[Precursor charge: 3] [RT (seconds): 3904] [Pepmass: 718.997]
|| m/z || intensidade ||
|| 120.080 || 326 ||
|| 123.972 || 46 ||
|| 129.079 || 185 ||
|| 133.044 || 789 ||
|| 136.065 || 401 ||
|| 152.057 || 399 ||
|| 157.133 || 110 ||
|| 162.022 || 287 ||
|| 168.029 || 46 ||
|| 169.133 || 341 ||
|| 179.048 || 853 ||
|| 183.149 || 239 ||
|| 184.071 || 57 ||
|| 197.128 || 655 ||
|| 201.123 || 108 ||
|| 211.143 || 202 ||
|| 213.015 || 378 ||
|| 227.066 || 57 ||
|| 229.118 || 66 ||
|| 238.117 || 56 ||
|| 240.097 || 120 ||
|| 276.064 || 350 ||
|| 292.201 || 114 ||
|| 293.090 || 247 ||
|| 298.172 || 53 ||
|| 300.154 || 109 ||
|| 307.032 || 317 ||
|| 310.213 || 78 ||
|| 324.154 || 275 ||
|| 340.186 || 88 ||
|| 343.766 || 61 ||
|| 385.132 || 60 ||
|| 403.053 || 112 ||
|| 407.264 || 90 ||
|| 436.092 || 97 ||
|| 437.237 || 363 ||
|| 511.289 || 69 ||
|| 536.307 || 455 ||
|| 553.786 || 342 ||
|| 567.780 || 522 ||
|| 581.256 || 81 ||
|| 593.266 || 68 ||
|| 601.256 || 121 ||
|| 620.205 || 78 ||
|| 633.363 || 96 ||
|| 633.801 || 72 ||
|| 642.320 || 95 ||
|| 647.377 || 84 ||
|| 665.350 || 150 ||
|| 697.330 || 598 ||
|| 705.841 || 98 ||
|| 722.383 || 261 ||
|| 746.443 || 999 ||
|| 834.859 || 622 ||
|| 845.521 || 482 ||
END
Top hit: VPLPPELVEQFGHMQC(+57.02)NC(+57.02)
Estimated probability: 99%
Modifications: carbamidomethylation on C16 and carbamidomethylation on C18 | Chemical formula: C93H143N25O28S3 | Monoisotopic mass: 2153.9697 Da | Bond coverage: 8 of 17 | Source protein: Nuclear pore complex protein Nup155 (NUP155, O75694) | Protein's organism: Homo sapiens | Specificity: one end was not made by the enzyme | Order taken from the database: V1-P2, P5-E6, V8-H13, M14-C16
Peak identities:
746.443: b7
179.048: y1
133.044: imm(C(cam))
197.128: b2
536.307: int(PPELV)
437.237: int(LPPE)
276.064: y2-NH3
169.133: a2
120.080: imm(F)
324.154: int(PPE)
722.383: b13(2+)
293.090: y2
665.350: int(PPELVE)
292.201: b3-H2O
436.092: y3-NH3
633.363: b6
407.264: b4
340.186: int(PEL)
647.377: int(PLPPEL)
310.213: b3

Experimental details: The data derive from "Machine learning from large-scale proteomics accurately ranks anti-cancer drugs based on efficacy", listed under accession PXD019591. Source species: Homo sapiens. Protease used: trypsin. Data were collected on Q Exactive Plus.